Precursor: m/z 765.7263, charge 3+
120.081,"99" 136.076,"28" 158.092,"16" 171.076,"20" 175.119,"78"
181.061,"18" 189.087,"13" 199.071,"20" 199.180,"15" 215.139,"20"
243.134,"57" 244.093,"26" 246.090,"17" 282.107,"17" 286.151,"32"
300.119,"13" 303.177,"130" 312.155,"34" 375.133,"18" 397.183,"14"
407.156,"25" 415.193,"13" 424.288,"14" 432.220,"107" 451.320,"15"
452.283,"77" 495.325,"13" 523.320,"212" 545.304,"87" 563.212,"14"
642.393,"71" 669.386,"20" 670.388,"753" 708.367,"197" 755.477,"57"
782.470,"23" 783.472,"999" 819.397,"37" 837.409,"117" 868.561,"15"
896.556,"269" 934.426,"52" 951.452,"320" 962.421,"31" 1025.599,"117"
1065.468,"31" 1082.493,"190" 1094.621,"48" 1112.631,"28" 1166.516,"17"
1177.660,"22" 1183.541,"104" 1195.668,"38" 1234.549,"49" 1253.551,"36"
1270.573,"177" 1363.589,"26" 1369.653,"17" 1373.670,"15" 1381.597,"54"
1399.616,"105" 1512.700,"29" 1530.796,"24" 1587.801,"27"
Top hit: [TMTpro]-FAFLLESTMNEYIEQR
Probability: 0.99
Modifications: a TMTpro tag on the N-terminus
Elemental formula: C98[13C]7H160N22[15N]2O31S
Mass error: -0.3 ppm
Intensity explained: 93%
Backbone bonds with an ion: 15 of 15
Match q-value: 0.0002
Measured neutral mass: 2294.157 Da
Order taken from the database: none
Annotated peaks: 175.119 -> y1 | 303.177 -> y2 | 432.220 -> y3 | 545.304 -> y4 | 708.367 -> y5 | 837.409 -> y6 | 951.452 -> y7 | 1082.493 -> y8 | 1183.541 -> y9 | 1270.573 -> y10 | 1399.616 -> y11 | 1512.700 -> y12 | 452.283 -> b1 | 523.320 -> b2 | 670.388 -> b3 | 783.472 -> b4 | 896.556 -> b5 | 1025.599 -> b6 | 1112.631 -> b7 | 1587.801 -> b11 | 158.092 -> y1-NH3 | 286.151 -> y2-NH3 | 415.193 -> y3-NH3 | 819.397 -> y6-H2O | 934.426 -> y7-NH3 | 1065.468 -> y8-NH3 | 1166.516 -> y9-NH3 | 1253.551 -> y10-NH3 | 1381.597 -> y11-H2O | 1094.621 -> b7-H2O | 1195.668 -> b8-H2O | 424.288 -> a1 | 495.325 -> a2 | 642.393 -> a3 | 755.477 -> a4 | 868.561 -> a5 | 171.076 -> internal ST-H2O | 189.087 -> internal ST | 215.139 -> internal LE-CO | 243.134 -> internal LE | 244.093 -> internal NE | 246.090 -> internal MN | 375.133 -> internal MNE | 407.156 -> internal NEY | 120.081 -> F immonium | 136.076 -> Y immonium

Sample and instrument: Taxon: Rattus norvegicus. Sample conditions: material: hippocampus; time: aged (70 weeks old at start); tmt mix: ethanol gavage and water gavage rats; fraction: 12. The sample was digested using trypsin. Measurements were performed with Q Exactive HF as the instrument.